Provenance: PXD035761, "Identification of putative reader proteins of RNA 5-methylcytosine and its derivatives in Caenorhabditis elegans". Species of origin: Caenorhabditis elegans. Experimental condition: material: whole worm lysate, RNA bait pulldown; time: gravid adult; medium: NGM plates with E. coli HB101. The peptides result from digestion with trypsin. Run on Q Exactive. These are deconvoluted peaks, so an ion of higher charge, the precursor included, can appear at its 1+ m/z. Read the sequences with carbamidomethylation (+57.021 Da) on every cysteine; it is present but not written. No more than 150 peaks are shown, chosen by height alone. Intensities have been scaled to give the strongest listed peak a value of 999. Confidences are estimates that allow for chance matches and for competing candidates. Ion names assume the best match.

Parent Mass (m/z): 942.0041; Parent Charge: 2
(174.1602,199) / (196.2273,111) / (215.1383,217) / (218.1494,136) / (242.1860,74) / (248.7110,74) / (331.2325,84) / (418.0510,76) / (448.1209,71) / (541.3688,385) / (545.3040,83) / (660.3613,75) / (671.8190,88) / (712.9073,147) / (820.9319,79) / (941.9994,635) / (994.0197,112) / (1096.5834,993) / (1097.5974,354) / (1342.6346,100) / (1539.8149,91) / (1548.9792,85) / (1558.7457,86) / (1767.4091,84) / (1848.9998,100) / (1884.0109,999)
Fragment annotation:
ion	m/z
y2	218.15
y3	331.23
y5	541.37
y10	1096.58
y13^2	712.91
y14	1539.81
y15^2	820.93
b12	1342.63
b12^2	671.82
a2	215.14
p^2	942.00
LK internal	242.19
Rank 1: EITN[+0.9840]SLKPEEAEPLLAK [good, 90%]
Modified residues: deamidation on N4; Monoisotopic mass: 1881.9935 Da; Mass error: +0.1 ppm; Explained intensity: 55%; Bond coverage: 7 of 16; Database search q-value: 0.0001; Species: Caenorhabditis elegans; Observed mass: 1881.994 Da